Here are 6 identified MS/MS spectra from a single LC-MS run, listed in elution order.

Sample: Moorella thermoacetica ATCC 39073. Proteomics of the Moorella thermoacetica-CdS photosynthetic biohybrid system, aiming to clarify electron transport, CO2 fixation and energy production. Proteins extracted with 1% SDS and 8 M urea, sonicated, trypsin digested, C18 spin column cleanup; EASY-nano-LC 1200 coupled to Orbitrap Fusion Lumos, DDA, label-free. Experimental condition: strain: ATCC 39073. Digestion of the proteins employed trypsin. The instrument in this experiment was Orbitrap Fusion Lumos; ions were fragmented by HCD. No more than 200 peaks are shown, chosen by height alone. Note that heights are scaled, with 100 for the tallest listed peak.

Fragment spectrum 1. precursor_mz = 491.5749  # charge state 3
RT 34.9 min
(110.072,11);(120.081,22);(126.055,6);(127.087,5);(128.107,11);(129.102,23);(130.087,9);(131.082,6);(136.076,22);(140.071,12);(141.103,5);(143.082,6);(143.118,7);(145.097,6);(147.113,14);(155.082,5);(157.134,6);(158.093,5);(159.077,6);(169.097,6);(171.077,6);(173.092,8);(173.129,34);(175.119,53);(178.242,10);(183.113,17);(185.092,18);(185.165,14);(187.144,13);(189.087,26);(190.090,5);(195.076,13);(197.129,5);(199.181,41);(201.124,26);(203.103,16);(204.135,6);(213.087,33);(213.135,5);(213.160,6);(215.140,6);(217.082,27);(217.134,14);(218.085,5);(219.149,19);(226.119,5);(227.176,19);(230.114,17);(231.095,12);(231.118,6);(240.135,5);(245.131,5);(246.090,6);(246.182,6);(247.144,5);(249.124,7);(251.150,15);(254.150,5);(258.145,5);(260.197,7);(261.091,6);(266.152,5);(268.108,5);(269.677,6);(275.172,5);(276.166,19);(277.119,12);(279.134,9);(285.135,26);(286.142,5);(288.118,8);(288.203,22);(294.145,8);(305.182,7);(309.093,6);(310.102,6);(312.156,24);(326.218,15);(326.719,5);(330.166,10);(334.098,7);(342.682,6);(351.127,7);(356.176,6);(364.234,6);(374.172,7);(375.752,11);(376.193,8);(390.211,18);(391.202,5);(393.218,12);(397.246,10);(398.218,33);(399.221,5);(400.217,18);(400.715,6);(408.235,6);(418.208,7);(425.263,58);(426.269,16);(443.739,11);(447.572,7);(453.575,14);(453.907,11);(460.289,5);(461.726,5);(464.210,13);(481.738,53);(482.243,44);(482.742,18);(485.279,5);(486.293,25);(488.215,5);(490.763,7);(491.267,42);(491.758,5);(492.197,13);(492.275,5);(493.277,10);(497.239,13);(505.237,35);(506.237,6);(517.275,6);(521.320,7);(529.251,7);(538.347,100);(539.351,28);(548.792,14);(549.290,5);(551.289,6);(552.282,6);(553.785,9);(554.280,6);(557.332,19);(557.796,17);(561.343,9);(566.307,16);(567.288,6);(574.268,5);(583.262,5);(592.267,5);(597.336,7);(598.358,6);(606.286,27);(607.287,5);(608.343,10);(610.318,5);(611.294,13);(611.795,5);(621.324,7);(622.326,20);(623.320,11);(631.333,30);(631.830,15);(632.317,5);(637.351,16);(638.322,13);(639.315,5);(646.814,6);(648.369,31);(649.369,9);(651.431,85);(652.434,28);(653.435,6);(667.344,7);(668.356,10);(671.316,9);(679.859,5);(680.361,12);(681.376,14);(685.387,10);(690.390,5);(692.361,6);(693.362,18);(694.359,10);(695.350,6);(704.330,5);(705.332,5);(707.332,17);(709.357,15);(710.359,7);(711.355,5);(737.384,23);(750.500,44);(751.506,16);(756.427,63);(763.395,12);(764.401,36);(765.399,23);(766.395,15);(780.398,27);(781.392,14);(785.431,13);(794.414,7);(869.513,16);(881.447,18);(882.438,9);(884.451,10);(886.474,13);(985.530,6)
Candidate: FHLPAAETTN(deam)NTR
Confidence in the match: 90%
Close rivals: FHLPAAETTNN(deam)TR - 10%
The site of the modification is ambiguous.
Molecular formula: C63H97N19O22 | Calculated monoisotopic mass: 1471.7056 Da | Explained intensity: 12%
Fragment assignments (best match): 175.119 -> y1 +R | 276.166 -> y2 +T | 390.211 -> y3 +N | 505.237 -> y4 +N(deam) | 606.286 -> y5 +T | 707.332 -> y6 +T | 285.135 -> b2 +FH | 398.218 -> b3 +L | 566.307 -> b5 +PA | 637.351 -> b6 +A | 158.093 -> y1-NH3 | 488.215 -> y4-NH3 | 529.251 -> y10-H2O++ | 110.072 -> H immonium | 120.081 -> F immonium | 399.221 -> b3 isotope | 506.237 -> y4 isotope | 607.287 -> y5 isotope

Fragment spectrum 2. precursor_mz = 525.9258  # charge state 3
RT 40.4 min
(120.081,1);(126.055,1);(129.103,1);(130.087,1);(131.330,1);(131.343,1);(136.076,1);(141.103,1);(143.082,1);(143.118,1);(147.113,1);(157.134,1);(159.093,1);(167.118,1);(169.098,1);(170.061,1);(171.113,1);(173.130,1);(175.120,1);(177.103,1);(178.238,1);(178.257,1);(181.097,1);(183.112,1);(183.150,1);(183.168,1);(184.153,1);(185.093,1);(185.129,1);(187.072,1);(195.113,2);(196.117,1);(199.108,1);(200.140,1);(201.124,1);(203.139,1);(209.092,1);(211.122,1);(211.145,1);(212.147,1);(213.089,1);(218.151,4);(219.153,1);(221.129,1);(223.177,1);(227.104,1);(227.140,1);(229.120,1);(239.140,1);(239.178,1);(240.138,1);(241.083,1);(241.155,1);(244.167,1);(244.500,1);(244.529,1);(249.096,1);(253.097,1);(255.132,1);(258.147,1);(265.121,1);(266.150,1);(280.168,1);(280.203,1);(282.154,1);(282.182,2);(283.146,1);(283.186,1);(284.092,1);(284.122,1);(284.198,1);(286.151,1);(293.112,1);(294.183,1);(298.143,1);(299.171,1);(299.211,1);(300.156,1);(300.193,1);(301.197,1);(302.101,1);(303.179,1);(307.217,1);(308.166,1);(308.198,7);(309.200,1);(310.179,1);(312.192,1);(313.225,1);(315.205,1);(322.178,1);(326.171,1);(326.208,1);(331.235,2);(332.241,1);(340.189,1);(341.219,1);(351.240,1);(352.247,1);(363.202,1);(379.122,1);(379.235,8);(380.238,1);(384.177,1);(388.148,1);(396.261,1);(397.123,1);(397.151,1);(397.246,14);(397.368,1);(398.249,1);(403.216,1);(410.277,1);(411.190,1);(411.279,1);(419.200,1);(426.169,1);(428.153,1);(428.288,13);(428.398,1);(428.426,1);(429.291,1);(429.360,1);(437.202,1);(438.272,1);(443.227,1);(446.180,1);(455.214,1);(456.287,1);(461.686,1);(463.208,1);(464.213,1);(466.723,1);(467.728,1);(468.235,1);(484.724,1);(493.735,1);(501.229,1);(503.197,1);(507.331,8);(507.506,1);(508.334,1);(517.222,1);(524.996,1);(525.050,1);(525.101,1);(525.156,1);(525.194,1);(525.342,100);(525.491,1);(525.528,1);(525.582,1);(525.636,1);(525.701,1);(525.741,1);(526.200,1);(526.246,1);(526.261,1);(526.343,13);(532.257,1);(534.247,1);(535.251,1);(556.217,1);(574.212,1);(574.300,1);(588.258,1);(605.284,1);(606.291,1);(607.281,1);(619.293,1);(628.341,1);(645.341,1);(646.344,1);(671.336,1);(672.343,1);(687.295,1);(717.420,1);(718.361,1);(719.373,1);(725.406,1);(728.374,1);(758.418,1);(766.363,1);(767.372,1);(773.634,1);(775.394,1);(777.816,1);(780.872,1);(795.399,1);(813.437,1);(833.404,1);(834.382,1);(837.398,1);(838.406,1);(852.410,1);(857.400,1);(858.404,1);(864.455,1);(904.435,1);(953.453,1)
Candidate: VAISGQDADLAAC(cam)QR picked at isotope +1
Confidence in the match: 90%
Close rivals: none
Molecular formula: C63H107N21O24S | Calculated monoisotopic mass: 1573.7519 Da | Explained intensity: 2%
Fragment assignments: 175.120 -> y1 +R | 303.179 -> y2 +Q | 463.208 -> y3 +C(cam) | 534.247 -> y4 +A | 605.284 -> y5 +A | 833.404 -> y7 +DL | 904.435 -> y8 +A | 171.113 -> b2 +VA | 284.198 -> b3 +I | 671.336 -> b7 | 857.400 -> b9 +AD | 286.151 -> y2-NH3 | 446.180 -> y3-NH3 | 517.222 -> y4-NH3 | 588.258 -> y5-NH3 | 501.229 -> y9-H2O++ | 953.453 -> b10-NH3 | 143.118 -> a2 | 464.213 -> y3 isotope | 535.251 -> y4 isotope | 606.291 -> y5 isotope | 672.343 -> b7 isotope | 858.404 -> b9 isotope

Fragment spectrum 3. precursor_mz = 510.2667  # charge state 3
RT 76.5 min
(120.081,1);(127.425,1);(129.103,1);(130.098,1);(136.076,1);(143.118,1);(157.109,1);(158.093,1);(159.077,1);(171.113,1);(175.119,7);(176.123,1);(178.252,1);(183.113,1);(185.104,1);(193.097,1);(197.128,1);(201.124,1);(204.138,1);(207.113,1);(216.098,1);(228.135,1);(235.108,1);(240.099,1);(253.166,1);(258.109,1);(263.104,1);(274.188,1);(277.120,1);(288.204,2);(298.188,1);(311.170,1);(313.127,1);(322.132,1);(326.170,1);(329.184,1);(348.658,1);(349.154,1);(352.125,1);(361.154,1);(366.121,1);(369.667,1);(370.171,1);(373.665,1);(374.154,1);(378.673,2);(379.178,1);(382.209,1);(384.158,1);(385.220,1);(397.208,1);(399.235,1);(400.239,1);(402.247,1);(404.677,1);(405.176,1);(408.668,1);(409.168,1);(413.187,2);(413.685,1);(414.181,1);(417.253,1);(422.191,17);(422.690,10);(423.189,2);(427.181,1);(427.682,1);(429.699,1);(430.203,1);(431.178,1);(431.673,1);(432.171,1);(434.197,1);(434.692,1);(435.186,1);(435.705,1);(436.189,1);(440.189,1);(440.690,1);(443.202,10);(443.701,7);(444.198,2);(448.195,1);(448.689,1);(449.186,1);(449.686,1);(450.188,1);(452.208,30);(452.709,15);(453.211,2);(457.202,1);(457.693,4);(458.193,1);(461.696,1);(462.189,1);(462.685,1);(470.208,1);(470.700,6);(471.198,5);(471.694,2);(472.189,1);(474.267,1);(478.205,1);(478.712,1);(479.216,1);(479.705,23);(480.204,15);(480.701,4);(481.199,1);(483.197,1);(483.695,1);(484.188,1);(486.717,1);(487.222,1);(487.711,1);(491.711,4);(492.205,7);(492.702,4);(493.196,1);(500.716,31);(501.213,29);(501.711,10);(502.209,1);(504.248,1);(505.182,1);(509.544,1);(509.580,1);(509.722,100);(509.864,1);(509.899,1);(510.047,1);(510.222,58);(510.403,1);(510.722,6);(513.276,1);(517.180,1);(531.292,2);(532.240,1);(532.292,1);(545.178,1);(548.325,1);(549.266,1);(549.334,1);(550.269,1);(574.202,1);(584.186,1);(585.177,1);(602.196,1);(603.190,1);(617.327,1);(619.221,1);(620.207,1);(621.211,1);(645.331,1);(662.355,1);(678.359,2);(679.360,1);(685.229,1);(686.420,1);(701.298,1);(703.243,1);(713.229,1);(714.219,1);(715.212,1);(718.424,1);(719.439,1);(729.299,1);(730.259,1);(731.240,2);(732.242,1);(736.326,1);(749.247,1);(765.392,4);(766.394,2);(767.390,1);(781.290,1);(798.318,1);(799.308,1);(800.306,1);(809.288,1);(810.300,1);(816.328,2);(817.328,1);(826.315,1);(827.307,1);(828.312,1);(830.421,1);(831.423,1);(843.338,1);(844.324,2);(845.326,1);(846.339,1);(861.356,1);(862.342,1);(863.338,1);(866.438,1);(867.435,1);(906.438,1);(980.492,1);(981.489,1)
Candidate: LGYTNLTSFEQVR picked at isotope +1
Confidence in the match: 90%
Close rivals: none
Molecular formula: C68H106N18O22 | Calculated monoisotopic mass: 1526.7729 Da | Explained intensity: 5%
Fragment assignments: 175.119 -> y1 +R | 274.188 -> y2 +V | 402.247 -> y3 +Q | 531.292 -> y4 +E | 678.359 -> y5 +F | 765.392 -> y6 +S | 866.438 -> y7 +T | 171.113 -> b2 +LG | 549.266 -> b5 +YTN | 662.355 -> b6 +L | 157.109 -> y1-H2O | 158.093 -> y1-NH3 | 385.220 -> y3-NH3 | 513.276 -> y4-H2O | 532.240 -> b5-NH3 | 645.331 -> b6-NH3 | 143.118 -> a2 | 120.081 -> F immonium | 136.076 -> Y immonium | 176.123 -> y1 isotope | 532.292 -> y4 isotope | 550.269 -> b5 isotope | 679.360 -> y5 isotope | 766.394 -> y6 isotope | 767.390 -> y6 2nd isotope | 867.435 -> y7 isotope

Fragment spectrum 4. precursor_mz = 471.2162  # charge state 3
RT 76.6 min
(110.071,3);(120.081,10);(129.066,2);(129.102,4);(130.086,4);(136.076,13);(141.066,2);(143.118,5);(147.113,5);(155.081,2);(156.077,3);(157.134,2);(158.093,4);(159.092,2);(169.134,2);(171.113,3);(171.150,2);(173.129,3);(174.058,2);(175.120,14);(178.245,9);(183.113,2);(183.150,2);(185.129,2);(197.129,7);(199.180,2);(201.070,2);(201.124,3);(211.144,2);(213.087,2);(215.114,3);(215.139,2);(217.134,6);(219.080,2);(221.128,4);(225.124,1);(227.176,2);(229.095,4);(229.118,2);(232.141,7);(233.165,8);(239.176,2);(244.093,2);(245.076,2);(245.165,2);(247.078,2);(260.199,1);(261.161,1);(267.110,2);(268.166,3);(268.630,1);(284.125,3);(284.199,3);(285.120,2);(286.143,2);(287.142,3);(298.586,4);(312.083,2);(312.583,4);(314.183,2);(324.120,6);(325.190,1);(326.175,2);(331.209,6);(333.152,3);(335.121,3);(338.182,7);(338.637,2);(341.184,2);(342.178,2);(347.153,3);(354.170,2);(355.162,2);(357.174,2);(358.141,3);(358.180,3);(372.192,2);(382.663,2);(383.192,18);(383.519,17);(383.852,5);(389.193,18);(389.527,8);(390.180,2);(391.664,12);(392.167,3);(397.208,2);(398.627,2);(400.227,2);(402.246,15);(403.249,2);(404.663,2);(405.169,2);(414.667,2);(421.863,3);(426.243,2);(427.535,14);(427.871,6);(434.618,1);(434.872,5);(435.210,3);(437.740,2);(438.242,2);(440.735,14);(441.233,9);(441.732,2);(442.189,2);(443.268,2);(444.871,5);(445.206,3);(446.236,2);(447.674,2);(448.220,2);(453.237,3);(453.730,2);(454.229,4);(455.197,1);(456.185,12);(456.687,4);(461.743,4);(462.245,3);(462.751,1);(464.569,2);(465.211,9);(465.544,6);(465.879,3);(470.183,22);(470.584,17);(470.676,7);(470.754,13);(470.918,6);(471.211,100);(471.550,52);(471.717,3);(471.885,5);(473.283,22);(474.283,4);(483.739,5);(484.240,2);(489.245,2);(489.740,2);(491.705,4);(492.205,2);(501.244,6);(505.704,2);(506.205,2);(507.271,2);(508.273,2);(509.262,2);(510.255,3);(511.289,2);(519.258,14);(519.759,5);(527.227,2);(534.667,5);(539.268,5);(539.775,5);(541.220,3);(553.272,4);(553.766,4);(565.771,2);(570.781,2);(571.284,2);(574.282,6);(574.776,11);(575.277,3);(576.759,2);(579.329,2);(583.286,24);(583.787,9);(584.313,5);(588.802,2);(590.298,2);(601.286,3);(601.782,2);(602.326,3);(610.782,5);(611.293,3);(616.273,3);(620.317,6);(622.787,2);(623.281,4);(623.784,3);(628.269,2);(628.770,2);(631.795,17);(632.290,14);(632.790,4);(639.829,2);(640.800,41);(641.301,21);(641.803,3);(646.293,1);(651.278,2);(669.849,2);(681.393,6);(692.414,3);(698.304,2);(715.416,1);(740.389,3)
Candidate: MDQAAAAIEAAVGR plus a calcium ion in place of two protons (+37.947 Da), site not determined
Confidence in the match: 90%
Close rivals: none
Fragment assignments: 175.120 -> y1 +R | 232.141 -> y2 +G | 331.209 -> y3 +V | 402.246 -> y4 +A | 473.283 -> y5 +A | 448.220 -> y9++ | 483.739 -> y10++ +A | 519.258 -> y11++ +A | 583.286 -> y12++ +Q | 389.193 -> y12+++ | 640.800 -> y13++ +D | 427.535 -> y13+++ | 247.078 -> b2 +MD | 158.093 -> y1-NH3 | 215.114 -> y2-NH3 | 314.183 -> y3-NH3 | 510.255 -> y11-H2O++ | 574.282 -> y12-H2O++ | 574.776 -> y12-NH3++ | 631.795 -> y13-H2O++ | 219.080 -> a2 | 465.211 -> precursor-H2O+++ | 342.178 -> int. QAAA | 389.527 -> y12+++ isotope | 403.249 -> y4 isotope | 427.871 -> y13+++ isotope | 465.544 -> precursor-H2O+++ isotope | 465.879 -> precursor-H2O+++ 2nd isotope | 474.283 -> y5 isotope | 484.240 -> y10++ isotope | 519.759 -> y11++ isotope | 575.277 -> y12-NH3++ isotope | 583.787 -> y12++ isotope | 641.301 -> y13++ isotope | 641.803 -> y13++ 2nd isotope

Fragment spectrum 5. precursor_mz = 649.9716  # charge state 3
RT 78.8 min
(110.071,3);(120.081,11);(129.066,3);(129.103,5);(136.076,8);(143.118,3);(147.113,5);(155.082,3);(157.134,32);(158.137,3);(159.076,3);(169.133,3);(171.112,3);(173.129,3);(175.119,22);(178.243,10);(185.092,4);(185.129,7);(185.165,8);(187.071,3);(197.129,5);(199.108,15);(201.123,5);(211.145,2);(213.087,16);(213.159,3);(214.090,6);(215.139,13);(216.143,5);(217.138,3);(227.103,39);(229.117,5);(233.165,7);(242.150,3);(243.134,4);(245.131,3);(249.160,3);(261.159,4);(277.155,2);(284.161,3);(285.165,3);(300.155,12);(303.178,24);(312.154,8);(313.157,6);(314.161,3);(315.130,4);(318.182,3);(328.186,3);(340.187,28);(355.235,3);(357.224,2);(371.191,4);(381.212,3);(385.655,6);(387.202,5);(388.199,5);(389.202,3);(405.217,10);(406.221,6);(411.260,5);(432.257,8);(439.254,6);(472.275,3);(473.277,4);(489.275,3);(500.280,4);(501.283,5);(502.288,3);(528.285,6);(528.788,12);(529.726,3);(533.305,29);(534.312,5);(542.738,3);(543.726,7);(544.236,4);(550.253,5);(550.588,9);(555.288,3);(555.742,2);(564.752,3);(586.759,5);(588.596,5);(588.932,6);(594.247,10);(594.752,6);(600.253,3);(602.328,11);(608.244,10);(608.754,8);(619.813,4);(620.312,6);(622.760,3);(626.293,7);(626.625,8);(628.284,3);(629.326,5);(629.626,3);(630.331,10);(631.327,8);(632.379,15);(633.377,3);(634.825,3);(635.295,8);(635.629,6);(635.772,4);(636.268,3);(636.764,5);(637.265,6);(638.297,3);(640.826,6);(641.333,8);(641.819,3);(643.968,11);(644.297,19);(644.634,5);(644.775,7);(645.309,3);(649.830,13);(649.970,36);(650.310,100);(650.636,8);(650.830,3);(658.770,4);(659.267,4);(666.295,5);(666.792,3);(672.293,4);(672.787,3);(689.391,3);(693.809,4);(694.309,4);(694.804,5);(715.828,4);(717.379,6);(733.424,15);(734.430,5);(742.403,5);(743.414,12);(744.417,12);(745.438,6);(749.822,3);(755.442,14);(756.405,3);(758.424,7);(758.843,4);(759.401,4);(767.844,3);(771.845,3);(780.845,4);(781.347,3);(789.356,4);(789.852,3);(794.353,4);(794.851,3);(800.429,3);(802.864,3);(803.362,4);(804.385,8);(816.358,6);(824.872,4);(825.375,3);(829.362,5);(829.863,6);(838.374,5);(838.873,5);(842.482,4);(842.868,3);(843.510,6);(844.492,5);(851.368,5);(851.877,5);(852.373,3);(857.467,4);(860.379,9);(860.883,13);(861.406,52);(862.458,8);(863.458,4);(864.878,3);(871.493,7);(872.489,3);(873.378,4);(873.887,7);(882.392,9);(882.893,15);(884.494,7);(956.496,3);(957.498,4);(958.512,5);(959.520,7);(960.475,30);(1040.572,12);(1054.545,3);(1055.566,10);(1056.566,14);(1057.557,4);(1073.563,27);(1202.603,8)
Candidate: ALDAFVDSTQETVTGTVR + a calcium ion in place of two protons (+37.947 Da) (site open)
Confidence in the match: 90%
Close rivals: none
Fragment assignments: 175.119 -> y1 +R | 432.257 -> y4 +GTV | 533.305 -> y5 +T | 632.379 -> y6 +V | 733.424 -> y7 +T | 862.458 -> y8 +E | 666.295 -> y12++ | 715.828 -> y13++ +V | 789.356 -> y14++ +F | 824.872 -> y15++ +A | 550.253 -> y15+++ | 882.392 -> y16++ +D | 588.596 -> y16+++ | 626.293 -> y17+++ +L | 185.129 -> b2 +AL | 300.155 -> b3 +D | 371.191 -> b4 +A | 357.224 -> y3-H2O | 1073.563 -> y10-H2O | 780.845 -> y14-NH3++ | 816.358 -> y15-NH3++ | 873.378 -> y16-H2O++ | 873.887 -> y16-NH3++ | 157.134 -> a2 | 643.968 -> precursor-H2O+++ | 644.297 -> precursor-NH3+++ | 649.970 -> precursor+++ | 318.182 -> int. AFV | 120.081 -> F immonium | 158.137 -> a2 isotope | 534.312 -> y5 isotope | 550.588 -> y15+++ isotope | 588.932 -> y16+++ isotope | 626.625 -> y17+++ isotope | 633.377 -> y6 isotope | 644.634 -> precursor-NH3+++ isotope | 666.792 -> y12++ isotope | 734.430 -> y7 isotope | 781.347 -> y14-NH3++ isotope | 789.852 -> y14++ isotope | 825.375 -> y15++ isotope | 863.458 -> y8 isotope | 882.893 -> y16++ isotope

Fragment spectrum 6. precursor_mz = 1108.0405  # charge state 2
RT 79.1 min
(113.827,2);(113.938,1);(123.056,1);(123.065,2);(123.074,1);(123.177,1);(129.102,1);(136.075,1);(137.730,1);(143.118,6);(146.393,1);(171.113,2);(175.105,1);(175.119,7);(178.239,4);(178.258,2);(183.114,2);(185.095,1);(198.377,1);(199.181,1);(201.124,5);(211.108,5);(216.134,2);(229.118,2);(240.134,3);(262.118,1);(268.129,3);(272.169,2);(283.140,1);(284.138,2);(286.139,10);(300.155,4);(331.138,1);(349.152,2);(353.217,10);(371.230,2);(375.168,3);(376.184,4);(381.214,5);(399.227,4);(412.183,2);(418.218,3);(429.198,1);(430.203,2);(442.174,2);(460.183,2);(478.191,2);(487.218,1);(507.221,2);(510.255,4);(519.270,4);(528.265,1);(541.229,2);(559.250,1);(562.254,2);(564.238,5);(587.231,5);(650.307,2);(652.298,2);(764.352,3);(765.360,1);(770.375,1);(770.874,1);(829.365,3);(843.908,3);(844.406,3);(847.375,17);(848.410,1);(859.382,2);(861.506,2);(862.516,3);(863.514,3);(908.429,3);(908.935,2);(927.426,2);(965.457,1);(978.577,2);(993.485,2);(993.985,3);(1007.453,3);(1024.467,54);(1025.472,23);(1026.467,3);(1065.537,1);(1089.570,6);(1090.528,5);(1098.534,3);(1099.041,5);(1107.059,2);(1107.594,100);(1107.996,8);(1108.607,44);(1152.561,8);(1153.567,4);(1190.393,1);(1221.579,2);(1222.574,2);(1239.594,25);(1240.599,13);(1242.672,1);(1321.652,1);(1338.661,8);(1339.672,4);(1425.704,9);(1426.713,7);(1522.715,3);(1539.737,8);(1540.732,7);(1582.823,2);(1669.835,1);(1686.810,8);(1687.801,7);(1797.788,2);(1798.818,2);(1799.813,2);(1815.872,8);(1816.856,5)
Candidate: EVGIEFNSVSKPYNMTGWR picked at isotope +1
Confidence in the match: 99%
Close rivals: none
Molecular formula: C99H148N26O30S | Calculated monoisotopic mass: 2213.0575 Da | Explained intensity: 53%
Fragment assignments: 175.119 -> y1 +R | 418.218 -> y3 +GW | 519.270 -> y4 +T | 650.307 -> y5 +M | 764.352 -> y6 +N | 927.426 -> y7 +Y | 1024.467 -> y8 +P | 1152.561 -> y9 +K | 1239.594 -> y10 +S | 1338.661 -> y11 +V | 1425.704 -> y12 +S | 1539.737 -> y13 +N | 770.375 -> y13++ | 1686.810 -> y14 +F | 843.908 -> y14++ | 1815.872 -> y15 +E | 908.429 -> y15++ | 993.485 -> y17++ +GI | 229.118 -> b2 +EV | 286.139 -> b3 +G | 399.227 -> b4 +I | 528.265 -> b5 +E | 848.410 -> b15++ | 1007.453 -> y8-NH3 | 1221.579 -> y10-H2O | 1222.574 -> y10-NH3 | 1321.652 -> y11-NH3 | 1522.715 -> y13-NH3 | 1798.818 -> y15-NH3 | 211.108 -> b2-H2O | 268.129 -> b3-H2O | 381.214 -> b4-H2O | 510.255 -> b5-H2O | 859.382 -> b8-NH3 | 201.124 -> a2 | 371.230 -> a4 | 1098.534 -> precursor-H2O++ | 1099.041 -> precursor-NH3++ | 143.118 -> int. GI-CO | 171.113 -> int. GI | 216.134 -> int. SK | 262.118 -> int. FN | 300.155 -> int. GIE | 331.138 -> int. FNS-H2O | 349.152 -> int. FNS | 375.168 -> int. PYN | 478.191 -> int. EFNS | 136.075 -> Y immonium | 765.360 -> y6 isotope | 770.874 -> y13++ isotope | 844.406 -> y14++ isotope | 908.935 -> y15++ isotope | 993.985 -> y17++ isotope | 1025.472 -> y8 isotope | 1026.467 -> y8 2nd isotope | 1153.567 -> y9 isotope | 1240.599 -> y10 isotope | 1339.672 -> y11 isotope | 1426.713 -> y12 isotope | 1540.732 -> y13 isotope | 1687.801 -> y14 isotope | 1799.813 -> y15-NH3 isotope